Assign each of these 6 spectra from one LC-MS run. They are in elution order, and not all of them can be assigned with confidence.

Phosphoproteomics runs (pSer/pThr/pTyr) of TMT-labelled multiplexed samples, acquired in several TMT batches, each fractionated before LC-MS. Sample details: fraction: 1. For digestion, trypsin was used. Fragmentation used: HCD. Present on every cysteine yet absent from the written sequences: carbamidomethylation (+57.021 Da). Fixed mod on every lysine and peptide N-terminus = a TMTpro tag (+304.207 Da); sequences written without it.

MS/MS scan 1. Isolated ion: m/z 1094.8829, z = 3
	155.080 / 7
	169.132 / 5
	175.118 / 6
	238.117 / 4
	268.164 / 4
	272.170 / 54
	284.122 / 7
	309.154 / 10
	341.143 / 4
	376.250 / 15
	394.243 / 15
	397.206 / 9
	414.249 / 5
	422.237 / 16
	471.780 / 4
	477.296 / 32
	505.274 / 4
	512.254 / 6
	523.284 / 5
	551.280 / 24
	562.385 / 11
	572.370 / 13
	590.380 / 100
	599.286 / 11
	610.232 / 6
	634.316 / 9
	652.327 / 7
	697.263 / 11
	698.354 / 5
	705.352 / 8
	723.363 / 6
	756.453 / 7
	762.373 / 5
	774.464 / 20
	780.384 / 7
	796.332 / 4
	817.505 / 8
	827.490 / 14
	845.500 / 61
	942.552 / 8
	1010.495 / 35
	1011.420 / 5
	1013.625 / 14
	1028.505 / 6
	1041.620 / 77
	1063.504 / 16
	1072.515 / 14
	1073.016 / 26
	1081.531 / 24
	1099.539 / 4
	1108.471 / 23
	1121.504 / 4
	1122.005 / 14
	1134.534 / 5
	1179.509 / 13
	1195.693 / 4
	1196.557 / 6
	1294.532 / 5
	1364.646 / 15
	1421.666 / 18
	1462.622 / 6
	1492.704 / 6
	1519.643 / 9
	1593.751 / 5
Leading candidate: ATLPSAPVPGPGLETAGPADAPSGAVSGGGS[+79.9663]PR 0.98
PTMs: phosphorylation on S31 | Precursor error: +0.5 ppm
Fragment ions:
	155.080 / 7 [internal PG]
	169.132 / 5 [?]
	175.118 / 6 [y1]
	238.117 / 4 [?]
	268.164 / 4 [internal APV]
	272.170 / 54 [y2]
	284.122 / 7 [internal PAD]
	309.154 / 10 [internal PGPG]
	341.143 / 4 [internal GPAD]
	376.250 / 15 [b1]
	394.243 / 15 [?]
	397.206 / 9 [internal PGLE]
	414.249 / 5 [?]
	422.237 / 16 [internal PGPGL]
	471.780 / 4 [?]
	477.296 / 32 [b2]
	505.274 / 4 [internal PVPGPG]
	512.254 / 6 [y6-H3PO4]
	523.284 / 5 [?]
	551.280 / 24 [internal PGPGLE]
	562.385 / 11 [a3]
	572.370 / 13 [b3-H2O]
	590.380 / 100 [b3]
	599.286 / 11 [y7-H3PO4]
	610.232 / 6 [y6]
	634.316 / 9 [?]
	652.327 / 7 [?]
	697.263 / 11 [y7]
	698.354 / 5 [y8-H3PO4]
	705.352 / 8 [?]
	723.363 / 6 [?]
	756.453 / 7 [b5-H2O]
	762.373 / 5 [?]
	774.464 / 20 [b5]
	780.384 / 7 [?]
	796.332 / 4 [y8]
	817.505 / 8 [a6]
	827.490 / 14 [b6-H2O]
	845.500 / 61 [b6]
	942.552 / 8 [b7]
	1010.495 / 35 [y12-H3PO4]
	1011.420 / 5 [y11]
	1013.625 / 14 [a8]
	1028.505 / 6 [?]
	1041.620 / 77 [b8]
	1063.504 / 16 [?]
	1072.515 / 14 [y25-H3PO4++]
	1073.016 / 26 [y25-H3PO4++ 13C]
	1081.531 / 24 [y13-H3PO4]
	1099.539 / 4 [?]
	1108.471 / 23 [y12]
	1121.504 / 4 [y25++]
	1122.005 / 14 [?]
	1134.534 / 5 [?]
	1179.509 / 13 [y13]
	1195.693 / 4 [b10]
	1196.557 / 6 [y14-H3PO4]
	1294.532 / 5 [y14]
	1364.646 / 15 [y16-H3PO4]
	1421.666 / 18 [y17-H3PO4]
	1462.622 / 6 [y16]
	1492.704 / 6 [y18-H3PO4]
	1519.643 / 9 [y17]
	1593.751 / 5 [y19-H3PO4]

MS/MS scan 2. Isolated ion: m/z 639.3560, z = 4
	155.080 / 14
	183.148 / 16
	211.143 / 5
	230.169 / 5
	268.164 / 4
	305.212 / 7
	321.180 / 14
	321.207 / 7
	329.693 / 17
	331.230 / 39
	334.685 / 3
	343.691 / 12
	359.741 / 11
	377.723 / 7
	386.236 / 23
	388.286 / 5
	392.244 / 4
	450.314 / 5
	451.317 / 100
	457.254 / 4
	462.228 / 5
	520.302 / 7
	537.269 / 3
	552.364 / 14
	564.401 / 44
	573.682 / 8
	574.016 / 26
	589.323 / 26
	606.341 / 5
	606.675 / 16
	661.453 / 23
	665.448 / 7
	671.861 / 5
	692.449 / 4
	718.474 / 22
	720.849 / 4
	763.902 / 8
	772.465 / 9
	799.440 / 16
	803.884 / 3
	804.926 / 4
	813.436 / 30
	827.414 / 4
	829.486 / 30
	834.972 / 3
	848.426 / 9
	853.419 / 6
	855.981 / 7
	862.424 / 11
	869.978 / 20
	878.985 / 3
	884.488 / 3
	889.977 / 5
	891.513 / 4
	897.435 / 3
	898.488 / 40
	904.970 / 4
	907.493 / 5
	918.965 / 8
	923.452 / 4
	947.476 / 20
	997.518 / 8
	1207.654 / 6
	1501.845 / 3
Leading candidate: SQS[+79.9663]PINCIRPSVLGPLK 0.99
PTMs: phosphorylation on S3 | Precursor error: -2.0 ppm
Fragment ions:
	155.080 / 14 [internal GP]
	183.148 / 16 [internal PI-CO]
	211.143 / 5 [internal PI]
	230.169 / 5 [?]
	268.164 / 4 [internal LGP]
	305.212 / 7 [intact tag]
	321.180 / 14 [?]
	321.207 / 7 [?]
	329.693 / 17 [?]
	331.230 / 39 [y3++]
	334.685 / 3 [?]
	343.691 / 12 [?]
	359.741 / 11 [y4++]
	377.723 / 7 [?]
	386.236 / 23 [?]
	388.286 / 5 [?]
	392.244 / 4 [b1]
	450.314 / 5 [?]
	451.317 / 100 [y1]
	457.254 / 4 [?]
	462.228 / 5 [?]
	520.302 / 7 [b2]
	537.269 / 3 [?]
	552.364 / 14 [?]
	564.401 / 44 [y2]
	573.682 / 8 [?]
	574.016 / 26 [?]
	589.323 / 26 [b3-H3PO4]
	606.341 / 5 [?]
	606.675 / 16 [?]
	661.453 / 23 [y3]
	665.448 / 7 [?]
	671.861 / 5 [b9-H3PO4++]
	692.449 / 4 [y10++]
	718.474 / 22 [y4]
	720.849 / 4 [b9++]
	763.902 / 8 [b11-H3PO4++]
	772.465 / 9 [y11++]
	799.440 / 16 [?]
	803.884 / 3 [b11-H2O++]
	804.926 / 4 [?]
	813.436 / 30 [b12-H3PO4++]
	827.414 / 4 [?]
	829.486 / 30 [y12++]
	834.972 / 3 [?]
	848.426 / 9 [?]
	853.419 / 6 [b12-H2O++]
	855.981 / 7 [?]
	862.424 / 11 [b12++]
	869.978 / 20 [b13-H3PO4++]
	878.985 / 3 [?]
	884.488 / 3 [?]
	889.977 / 5 [?]
	891.513 / 4 [?]
	897.435 / 3 [b5]
	898.488 / 40 [b14-H3PO4++]
	904.970 / 4 [?]
	907.493 / 5 [?]
	918.965 / 8 [b13++]
	923.452 / 4 [?]
	947.476 / 20 [b14++]
	997.518 / 8 [?]
	1207.654 / 6 [?]
	1501.845 / 3 [?]

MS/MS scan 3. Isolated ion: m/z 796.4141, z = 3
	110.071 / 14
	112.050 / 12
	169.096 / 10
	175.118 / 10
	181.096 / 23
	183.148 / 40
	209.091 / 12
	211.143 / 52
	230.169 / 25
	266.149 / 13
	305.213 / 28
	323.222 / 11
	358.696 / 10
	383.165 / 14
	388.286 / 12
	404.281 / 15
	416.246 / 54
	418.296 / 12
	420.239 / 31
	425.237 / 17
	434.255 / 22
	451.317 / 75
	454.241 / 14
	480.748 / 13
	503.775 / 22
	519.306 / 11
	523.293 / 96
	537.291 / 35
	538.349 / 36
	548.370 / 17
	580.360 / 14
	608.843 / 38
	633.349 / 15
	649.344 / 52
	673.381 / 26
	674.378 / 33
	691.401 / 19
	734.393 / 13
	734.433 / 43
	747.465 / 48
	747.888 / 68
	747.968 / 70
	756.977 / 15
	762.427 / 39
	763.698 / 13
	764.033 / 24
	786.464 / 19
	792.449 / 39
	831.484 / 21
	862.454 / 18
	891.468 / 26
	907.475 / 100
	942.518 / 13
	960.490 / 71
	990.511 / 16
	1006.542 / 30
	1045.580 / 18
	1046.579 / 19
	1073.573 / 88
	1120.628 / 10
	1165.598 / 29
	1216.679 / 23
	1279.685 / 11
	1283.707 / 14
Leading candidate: DPGVITYDLPT[+79.9663]PPGEK 0.50 or DPGVITY[+79.9663]DLPTPPGEK 0.20 or DPGVIT[+79.9663]YDLPTPPGEK 0.15 or none of these 0.15
Positional isomers that this scan does not fully resolve.
Fragment ions (best match):
	110.071 / 14 [?]
	112.050 / 12 [?]
	169.096 / 10 [?]
	175.118 / 10 [?]
	181.096 / 23 [?]
	183.148 / 40 [?]
	209.091 / 12 [?]
	211.143 / 52 [?]
	230.169 / 25 [?]
	266.149 / 13 [?]
	305.213 / 28 [intact tag]
	323.222 / 11 [?]
	358.696 / 10 [?]
	383.165 / 14 [?]
	388.286 / 12 [?]
	404.281 / 15 [?]
	416.246 / 54 [y5++]
	418.296 / 12 [?]
	420.239 / 31 [b1]
	425.237 / 17 [?]
	434.255 / 22 [?]
	451.317 / 75 [y1]
	454.241 / 14 [?]
	480.748 / 13 [?]
	503.775 / 22 [?]
	519.306 / 11 [?]
	523.293 / 96 [?]
	537.291 / 35 [?]
	538.349 / 36 [?]
	548.370 / 17 [?]
	580.360 / 14 [y2]
	608.843 / 38 [?]
	633.349 / 15 [?]
	649.344 / 52 [?]
	673.381 / 26 [b4]
	674.378 / 33 [?]
	691.401 / 19 [?]
	734.393 / 13 [?]
	734.433 / 43 [y4]
	747.465 / 48 [?]
	747.888 / 68 [?]
	747.968 / 70 [?]
	756.977 / 15 [?]
	762.427 / 39 [?]
	763.698 / 13 [?]
	764.033 / 24 [?]
	786.464 / 19 [b5]
	792.449 / 39 [?]
	831.484 / 21 [y5]
	862.454 / 18 [?]
	891.468 / 26 [?]
	907.475 / 100 [?]
	942.518 / 13 [?]
	960.490 / 71 [?]
	990.511 / 16 [?]
	1006.542 / 30 [?]
	1045.580 / 18 [?]
	1046.579 / 19 [?]
	1073.573 / 88 [?]
	1120.628 / 10 [?]
	1165.598 / 29 [b8]
	1216.679 / 23 [?]
	1279.685 / 11 [?]
	1283.707 / 14 [?]

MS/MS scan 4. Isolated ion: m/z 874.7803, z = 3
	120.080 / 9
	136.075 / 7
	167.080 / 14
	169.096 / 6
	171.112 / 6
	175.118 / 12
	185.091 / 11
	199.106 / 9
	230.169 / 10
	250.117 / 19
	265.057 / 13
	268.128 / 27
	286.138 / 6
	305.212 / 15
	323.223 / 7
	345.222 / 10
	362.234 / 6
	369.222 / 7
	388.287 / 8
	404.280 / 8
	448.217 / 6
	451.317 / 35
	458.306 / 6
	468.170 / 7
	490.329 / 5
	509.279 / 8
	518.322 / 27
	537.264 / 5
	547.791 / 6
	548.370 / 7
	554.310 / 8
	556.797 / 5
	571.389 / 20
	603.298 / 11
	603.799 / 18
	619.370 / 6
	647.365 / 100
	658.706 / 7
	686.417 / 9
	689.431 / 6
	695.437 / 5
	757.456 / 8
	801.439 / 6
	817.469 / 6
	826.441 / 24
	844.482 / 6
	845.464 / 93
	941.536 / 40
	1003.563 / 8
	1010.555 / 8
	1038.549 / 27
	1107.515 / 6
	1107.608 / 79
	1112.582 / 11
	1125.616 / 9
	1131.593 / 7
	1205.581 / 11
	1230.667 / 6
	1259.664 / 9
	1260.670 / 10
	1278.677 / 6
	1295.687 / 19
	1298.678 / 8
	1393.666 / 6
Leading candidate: GGVEPTPSTVSTPS[+79.9663]PSADLLGLR 0.99
PTMs: phosphorylation on S14 | Precursor error: -3.2 ppm
Fragment ions:
	120.080 / 9 [?]
	136.075 / 7 [?]
	167.080 / 14 [internal PS-H2O]
	169.096 / 6 [?]
	171.112 / 6 [internal LG]
	175.118 / 12 [y1]
	185.091 / 11 [internal PS]
	199.106 / 9 [internal PT]
	230.169 / 10 [?]
	250.117 / 19 [?]
	265.057 / 13 [internal PS[+79.9663]]
	268.128 / 27 [internal GVE-H2O]
	286.138 / 6 [internal GVE]
	305.212 / 15 [intact tag]
	323.223 / 7 [?]
	345.222 / 10 [y3]
	362.234 / 6 [b1]
	369.222 / 7 [?]
	388.287 / 8 [?]
	404.280 / 8 [?]
	448.217 / 6 [?]
	451.317 / 35 [?]
	458.306 / 6 [y4]
	468.170 / 7 [?]
	490.329 / 5 [a3]
	509.279 / 8 [?]
	518.322 / 27 [b3]
	537.264 / 5 [?]
	547.791 / 6 [?]
	548.370 / 7 [?]
	554.310 / 8 [y11-H3PO4++]
	556.797 / 5 [?]
	571.389 / 20 [y5]
	603.298 / 11 [y11++]
	603.799 / 18 [?]
	619.370 / 6 [a4]
	647.365 / 100 [b4]
	658.706 / 7 [?]
	686.417 / 9 [y6]
	689.431 / 6 [?]
	695.437 / 5 [?]
	757.456 / 8 [y7]
	801.439 / 6 [?]
	817.469 / 6 [a6]
	826.441 / 24 [?]
	844.482 / 6 [y8]
	845.464 / 93 [b6]
	941.536 / 40 [y9]
	1003.563 / 8 [?]
	1010.555 / 8 [y10-H3PO4]
	1038.549 / 27 [?]
	1107.515 / 6 [?]
	1107.608 / 79 [y11-H3PO4]
	1112.582 / 11 [b9-H2O]
	1125.616 / 9 [?]
	1131.593 / 7 [?]
	1205.581 / 11 [y11]
	1230.667 / 6 [?]
	1259.664 / 9 [?]
	1260.670 / 10 [?]
	1278.677 / 6 [?]
	1295.687 / 19 [y13-H3PO4]
	1298.678 / 8 [b11-H2O]
	1393.666 / 6 [y13]

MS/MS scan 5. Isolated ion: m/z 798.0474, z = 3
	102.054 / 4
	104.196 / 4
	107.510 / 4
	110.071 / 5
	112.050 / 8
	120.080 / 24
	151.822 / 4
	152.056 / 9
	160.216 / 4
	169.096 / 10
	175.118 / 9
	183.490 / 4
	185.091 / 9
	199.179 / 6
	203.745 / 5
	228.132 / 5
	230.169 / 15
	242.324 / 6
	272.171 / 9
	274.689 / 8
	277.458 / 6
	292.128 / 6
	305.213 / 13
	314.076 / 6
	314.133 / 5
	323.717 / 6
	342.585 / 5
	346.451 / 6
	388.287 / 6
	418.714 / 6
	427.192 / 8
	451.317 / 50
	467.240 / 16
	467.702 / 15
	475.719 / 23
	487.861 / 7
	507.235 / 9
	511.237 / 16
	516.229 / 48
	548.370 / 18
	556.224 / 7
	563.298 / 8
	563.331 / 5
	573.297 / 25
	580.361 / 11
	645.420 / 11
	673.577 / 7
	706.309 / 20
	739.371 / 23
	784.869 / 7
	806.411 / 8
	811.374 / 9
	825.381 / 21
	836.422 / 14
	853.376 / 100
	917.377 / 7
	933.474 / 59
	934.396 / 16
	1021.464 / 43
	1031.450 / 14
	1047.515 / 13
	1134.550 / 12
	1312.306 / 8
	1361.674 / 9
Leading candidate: GTY[+79.9663]FPAILNPPPS[+79.9663]PATER 0.99
PTMs: phosphorylation on Y3 and phosphorylation on S13 | Precursor error: -1.4 ppm
Fragment ions:
	102.054 / 4 [E immonium]
	104.196 / 4 [?]
	107.510 / 4 [?]
	110.071 / 5 [?]
	112.050 / 8 [?]
	120.080 / 24 [F immonium]
	151.822 / 4 [?]
	152.056 / 9 [?]
	160.216 / 4 [?]
	169.096 / 10 [internal PA]
	175.118 / 9 [y1]
	183.490 / 4 [?]
	185.091 / 9 [?]
	199.179 / 6 [?]
	203.745 / 5 [?]
	228.132 / 5 [internal LN]
	230.169 / 15 [?]
	242.324 / 6 [?]
	272.171 / 9 [?]
	274.689 / 8 [?]
	277.458 / 6 [?]
	292.128 / 6 [?]
	305.213 / 13 [intact tag]
	314.076 / 6 [?]
	314.133 / 5 [?]
	323.717 / 6 [?]
	342.585 / 5 [?]
	346.451 / 6 [?]
	388.287 / 6 [?]
	418.714 / 6 [y8-H3PO4++]
	427.192 / 8 [?]
	451.317 / 50 [?]
	467.240 / 16 [y9-H3PO4++]
	467.702 / 15 [y8++]
	475.719 / 23 [?]
	487.861 / 7 [?]
	507.235 / 9 [?]
	511.237 / 16 [?]
	516.229 / 48 [y9++]
	548.370 / 18 [?]
	556.224 / 7 [?]
	563.298 / 8 [?]
	563.331 / 5 [?]
	573.297 / 25 [y5]
	580.361 / 11 [?]
	645.420 / 11 [?]
	673.577 / 7 [?]
	706.309 / 20 [b3]
	739.371 / 23 [y7-H3PO4]
	784.869 / 7 [?]
	806.411 / 8 [?]
	811.374 / 9 [?]
	825.381 / 21 [a4]
	836.422 / 14 [y8-H3PO4]
	853.376 / 100 [b4]
	917.377 / 7 [y8-NH3]
	933.474 / 59 [y9-H3PO4]
	934.396 / 16 [y8]
	1021.464 / 43 [b6]
	1031.450 / 14 [y9]
	1047.515 / 13 [y10-H3PO4]
	1134.550 / 12 [b7]
	1312.306 / 8 [?]
	1361.674 / 9 [b9]

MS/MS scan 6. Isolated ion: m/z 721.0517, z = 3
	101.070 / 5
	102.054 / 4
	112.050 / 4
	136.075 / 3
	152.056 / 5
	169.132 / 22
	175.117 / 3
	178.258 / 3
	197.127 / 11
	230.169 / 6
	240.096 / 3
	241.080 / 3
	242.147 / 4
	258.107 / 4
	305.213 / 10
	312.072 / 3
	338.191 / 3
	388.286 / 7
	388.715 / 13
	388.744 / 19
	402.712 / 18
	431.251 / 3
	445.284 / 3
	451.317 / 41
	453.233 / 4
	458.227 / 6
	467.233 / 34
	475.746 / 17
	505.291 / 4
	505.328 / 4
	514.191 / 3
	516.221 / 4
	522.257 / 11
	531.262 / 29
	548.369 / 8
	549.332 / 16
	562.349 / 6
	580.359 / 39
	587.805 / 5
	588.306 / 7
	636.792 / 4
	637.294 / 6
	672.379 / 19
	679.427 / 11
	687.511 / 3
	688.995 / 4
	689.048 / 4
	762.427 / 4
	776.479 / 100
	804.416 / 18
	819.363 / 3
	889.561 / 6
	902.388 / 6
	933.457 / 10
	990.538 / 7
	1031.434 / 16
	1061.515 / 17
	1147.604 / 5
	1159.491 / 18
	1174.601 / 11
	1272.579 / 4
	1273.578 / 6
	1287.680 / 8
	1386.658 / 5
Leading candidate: PFGS[+79.9663]EEQLLPVEK 0.99
PTMs: phosphorylation on S4 | Precursor error: -1.5 ppm
Fragment ions:
	101.070 / 5 [Q immonium]
	102.054 / 4 [E immonium]
	112.050 / 4 [?]
	136.075 / 3 [?]
	152.056 / 5 [?]
	169.132 / 22 [internal PV-CO]
	175.117 / 3 [?]
	178.258 / 3 [?]
	197.127 / 11 [internal PV]
	230.169 / 6 [?]
	240.096 / 3 [internal EQ-H2O]
	241.080 / 3 [?]
	242.147 / 4 [internal QL]
	258.107 / 4 [internal EQ]
	305.213 / 10 [intact tag]
	312.072 / 3 [?]
	338.191 / 3 [?]
	388.286 / 7 [?]
	388.715 / 13 [?]
	388.744 / 19 [y4++]
	402.712 / 18 [?]
	431.251 / 3 [?]
	445.284 / 3 [y5++]
	451.317 / 41 [y1]
	453.233 / 4 [?]
	458.227 / 6 [?]
	467.233 / 34 [?]
	475.746 / 17 [?]
	505.291 / 4 [?]
	505.328 / 4 [?]
	514.191 / 3 [?]
	516.221 / 4 [?]
	522.257 / 11 [?]
	531.262 / 29 [?]
	548.369 / 8 [?]
	549.332 / 16 [b2]
	562.349 / 6 [y2-H2O]
	580.359 / 39 [y2]
	587.805 / 5 [?]
	588.306 / 7 [?]
	636.792 / 4 [?]
	637.294 / 6 [?]
	672.379 / 19 [?]
	679.427 / 11 [y3]
	687.511 / 3 [?]
	688.995 / 4 [?]
	689.048 / 4 [?]
	762.427 / 4 [?]
	776.479 / 100 [y4]
	804.416 / 18 [b5-H3PO4]
	819.363 / 3 [?]
	889.561 / 6 [y5]
	902.388 / 6 [b5]
	933.457 / 10 [b6-H3PO4]
	990.538 / 7 [?]
	1031.434 / 16 [b6]
	1061.515 / 17 [b7-H3PO4]
	1147.604 / 5 [?]
	1159.491 / 18 [b7]
	1174.601 / 11 [b8-H3PO4]
	1272.579 / 4 [b8]
	1273.578 / 6 [b8 13C]
	1287.680 / 8 [b9-H3PO4]
	1386.658 / 5 [?]